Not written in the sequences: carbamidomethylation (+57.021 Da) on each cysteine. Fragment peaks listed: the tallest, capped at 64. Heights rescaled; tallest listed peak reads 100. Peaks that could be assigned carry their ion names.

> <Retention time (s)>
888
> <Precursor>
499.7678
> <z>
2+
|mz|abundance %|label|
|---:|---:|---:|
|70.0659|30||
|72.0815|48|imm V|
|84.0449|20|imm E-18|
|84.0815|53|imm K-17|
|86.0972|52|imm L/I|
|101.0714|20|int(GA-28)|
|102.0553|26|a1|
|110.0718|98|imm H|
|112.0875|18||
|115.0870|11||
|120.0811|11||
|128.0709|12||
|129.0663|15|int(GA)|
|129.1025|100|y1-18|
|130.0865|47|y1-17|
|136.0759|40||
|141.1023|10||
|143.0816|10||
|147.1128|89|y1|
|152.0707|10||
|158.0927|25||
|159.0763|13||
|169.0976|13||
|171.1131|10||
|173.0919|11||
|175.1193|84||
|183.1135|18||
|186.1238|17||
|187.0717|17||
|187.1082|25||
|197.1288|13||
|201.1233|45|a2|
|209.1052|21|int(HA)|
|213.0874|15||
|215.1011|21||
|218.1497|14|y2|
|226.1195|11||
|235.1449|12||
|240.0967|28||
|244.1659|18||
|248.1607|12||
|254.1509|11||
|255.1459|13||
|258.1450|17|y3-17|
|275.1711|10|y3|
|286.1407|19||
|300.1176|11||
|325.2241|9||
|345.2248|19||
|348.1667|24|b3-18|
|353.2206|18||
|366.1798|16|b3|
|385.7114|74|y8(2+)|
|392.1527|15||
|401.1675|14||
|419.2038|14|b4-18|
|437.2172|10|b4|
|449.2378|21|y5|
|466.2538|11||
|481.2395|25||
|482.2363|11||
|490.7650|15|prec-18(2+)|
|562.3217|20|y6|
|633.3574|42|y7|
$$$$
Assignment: EVHALSSGAK
Reliability: 99%
Not ruled out: none in contention
Precursor error: +1.8 ppm | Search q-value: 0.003 | Order taken from the database: E1-V2

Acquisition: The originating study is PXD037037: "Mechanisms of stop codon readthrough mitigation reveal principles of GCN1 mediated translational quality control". The study covers Caenorhabditis elegans and Homo sapiens. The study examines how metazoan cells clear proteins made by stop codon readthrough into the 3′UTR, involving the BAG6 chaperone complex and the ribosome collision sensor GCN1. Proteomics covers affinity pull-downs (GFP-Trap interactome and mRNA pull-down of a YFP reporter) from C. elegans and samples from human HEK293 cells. Digestion of the proteins employed trypsin. Instrument: Q Exactive HF, HCD.